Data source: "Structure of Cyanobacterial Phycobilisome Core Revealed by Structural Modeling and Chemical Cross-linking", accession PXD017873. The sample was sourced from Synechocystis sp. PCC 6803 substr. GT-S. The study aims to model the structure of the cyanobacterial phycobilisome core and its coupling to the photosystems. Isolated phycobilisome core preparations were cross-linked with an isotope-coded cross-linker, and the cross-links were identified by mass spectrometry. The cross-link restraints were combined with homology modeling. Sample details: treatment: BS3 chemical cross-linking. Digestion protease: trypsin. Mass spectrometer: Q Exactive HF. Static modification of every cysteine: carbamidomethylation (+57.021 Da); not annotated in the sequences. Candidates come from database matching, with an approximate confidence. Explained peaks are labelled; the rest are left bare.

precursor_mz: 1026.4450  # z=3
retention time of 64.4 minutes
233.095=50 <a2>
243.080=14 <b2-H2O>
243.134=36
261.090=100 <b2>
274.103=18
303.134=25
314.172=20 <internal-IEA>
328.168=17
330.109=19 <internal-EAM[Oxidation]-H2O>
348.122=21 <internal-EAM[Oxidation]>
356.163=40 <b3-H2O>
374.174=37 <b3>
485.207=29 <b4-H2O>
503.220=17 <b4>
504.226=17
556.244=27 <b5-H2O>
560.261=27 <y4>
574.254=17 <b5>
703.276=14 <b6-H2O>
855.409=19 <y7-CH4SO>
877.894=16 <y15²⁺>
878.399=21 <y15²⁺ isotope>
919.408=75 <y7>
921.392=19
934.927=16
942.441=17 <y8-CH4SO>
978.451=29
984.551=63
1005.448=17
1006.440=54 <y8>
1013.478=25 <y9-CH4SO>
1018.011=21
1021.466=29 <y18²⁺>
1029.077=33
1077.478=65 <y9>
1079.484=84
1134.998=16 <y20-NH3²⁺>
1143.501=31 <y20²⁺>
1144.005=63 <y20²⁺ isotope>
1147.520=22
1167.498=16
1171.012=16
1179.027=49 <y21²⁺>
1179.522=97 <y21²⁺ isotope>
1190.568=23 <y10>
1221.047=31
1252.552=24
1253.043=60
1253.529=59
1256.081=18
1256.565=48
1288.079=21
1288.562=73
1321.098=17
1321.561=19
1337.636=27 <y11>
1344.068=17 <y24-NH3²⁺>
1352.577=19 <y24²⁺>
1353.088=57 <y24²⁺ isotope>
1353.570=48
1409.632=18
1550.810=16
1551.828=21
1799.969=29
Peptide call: EMIEAM[Oxidation]AEDSSLNSTDFIASPFDHM[Oxidation]TR (0.98)
Mods: oxidation on M6 and oxidation on M25
Molecular formula: C128H197N33O49S3
Calculated mass: 3076.3100 Da
Precursor error: +1.0 ppm
Protein match: Allophycocyanin subunit beta-18 (apcF, P74551)
Protein positions: 136-162
Order taken from the database: E1-M2, E8-D9, S10-L12, N13-D16, P21-D23, H24-R27